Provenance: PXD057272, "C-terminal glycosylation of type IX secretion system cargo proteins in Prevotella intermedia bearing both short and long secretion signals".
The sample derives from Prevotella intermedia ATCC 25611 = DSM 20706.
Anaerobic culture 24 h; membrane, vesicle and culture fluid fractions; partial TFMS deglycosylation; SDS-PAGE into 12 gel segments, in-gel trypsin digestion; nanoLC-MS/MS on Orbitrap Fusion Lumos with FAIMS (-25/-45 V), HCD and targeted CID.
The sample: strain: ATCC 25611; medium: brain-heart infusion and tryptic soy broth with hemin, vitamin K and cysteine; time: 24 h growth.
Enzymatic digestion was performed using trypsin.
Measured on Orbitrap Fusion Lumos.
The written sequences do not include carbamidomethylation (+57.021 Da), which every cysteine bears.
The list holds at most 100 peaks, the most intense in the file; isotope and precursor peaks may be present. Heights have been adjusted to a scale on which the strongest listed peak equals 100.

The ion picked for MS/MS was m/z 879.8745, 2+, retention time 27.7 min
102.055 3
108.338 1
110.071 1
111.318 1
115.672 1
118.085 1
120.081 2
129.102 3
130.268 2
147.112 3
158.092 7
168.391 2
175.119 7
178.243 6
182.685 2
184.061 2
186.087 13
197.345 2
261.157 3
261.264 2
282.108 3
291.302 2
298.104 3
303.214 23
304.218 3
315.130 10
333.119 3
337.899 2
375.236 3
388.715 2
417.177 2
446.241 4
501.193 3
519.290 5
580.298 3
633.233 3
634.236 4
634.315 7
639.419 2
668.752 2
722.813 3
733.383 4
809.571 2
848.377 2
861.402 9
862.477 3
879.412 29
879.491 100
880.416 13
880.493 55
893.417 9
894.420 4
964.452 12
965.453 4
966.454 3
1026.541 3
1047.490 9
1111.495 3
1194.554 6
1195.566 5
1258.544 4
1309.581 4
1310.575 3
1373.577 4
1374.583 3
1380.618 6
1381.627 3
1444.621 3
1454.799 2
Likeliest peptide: NAEADFM[+15.9949]ACVDTDKR - confident
Modifications: oxidation on M7; Theoretical neutral mass: 1757.7349 Da; Precursor mass error: -0.2 ppm; Explained intensity: 39%; Backbone bonds with an ion: 12 of 14; Organism: Prevotella intermedia; Precursor neutral mass: 1757.734 Da
Ion assignments: 102.06 imm(E), 120.08 imm(F), 158.09 a2, 175.12 y1, 186.09 b2, 298.10 b3-NH3, 303.21 y2, 304.22 y2 13C, 315.13 b3, 501.19 b5, 519.29 y4, 634.32 y5, 722.81 y12²⁺, 733.38 y6, 893.42 y7, 894.42 y7 13C, 964.45 y8, 965.45 y8 13C, 966.45 y8 13C2, 1047.49 y9-CH4SO, 1111.50 y9, 1194.55 y10-CH4SO, 1195.57 y10-CH4SO 13C, 1258.54 y10, 1309.58 y11-CH4SO, 1310.58 y11-CH4SO 13C, 1373.58 y11, 1374.58 y11 13C, 1380.62 y12-CH4SO, 1381.63 y12-CH4SO 13C, 1444.62 y12